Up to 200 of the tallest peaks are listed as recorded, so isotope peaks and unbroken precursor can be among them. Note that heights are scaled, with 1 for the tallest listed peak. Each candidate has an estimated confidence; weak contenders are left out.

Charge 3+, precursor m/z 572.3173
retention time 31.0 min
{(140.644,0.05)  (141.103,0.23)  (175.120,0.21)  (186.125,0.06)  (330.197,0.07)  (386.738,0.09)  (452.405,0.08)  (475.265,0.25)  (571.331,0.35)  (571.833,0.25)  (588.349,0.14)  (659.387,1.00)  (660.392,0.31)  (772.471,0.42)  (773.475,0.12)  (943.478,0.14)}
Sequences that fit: {"KGC(cam)LWALNLARID(cam)K": "35%", "GMVRTIHFRSASPVR as its M+1 isotope": "15%"}
Neutral mass: 1713.930 Da
Fragment matches for the first candidate:
- 186.13: b2
- 330.20: y5(2+)
- 386.74: y6(2+)
- 588.35: y4
- 659.39: y5
- 660.39: y5+i
- 772.47: y6
- 773.48: y6+i
- 943.48: b8

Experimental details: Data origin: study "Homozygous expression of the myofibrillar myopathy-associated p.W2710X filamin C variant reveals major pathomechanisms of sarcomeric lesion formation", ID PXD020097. Organism: Mus musculus. The study examines homozygous knock-in mice carrying the myofibrillar myopathy-associated filamin C p.W2711X truncation to uncover mechanisms of sarcomeric lesion formation. Type I and type II fibers were laser-microdissected from soleus muscle of homozygous and wild-type mice and compared by label-free spectral-counting proteomics. Sample conditions: material: soleus muscle fiber sarcoplasm, laser-microdissected; extract: tryptic digest. The sample was digested using trypsin. The instrument used was Q Exactive.